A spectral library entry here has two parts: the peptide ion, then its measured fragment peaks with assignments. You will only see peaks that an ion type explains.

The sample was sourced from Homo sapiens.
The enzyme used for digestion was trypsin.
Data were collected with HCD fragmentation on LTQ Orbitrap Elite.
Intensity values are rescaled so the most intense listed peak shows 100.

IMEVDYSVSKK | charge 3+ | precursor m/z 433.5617
(129.103;100.0) <y1-H2O>
(130.087;26.6) <y1-NH3>
(136.076;99.7) <immonium Y>
(147.113;33.4) <y1>
(217.137;57.6) <a2>
(245.133;12.1) <b2>
(275.209;18.1) <y2>
(362.240;48.0) <y3>
(461.309;22.2) <y4>
(548.344;37.0) <y5>
(711.405;20.7) <y6>
(826.431;30.6) <y7>
(925.501;13.8) <y8>
Confidence in the match: 99%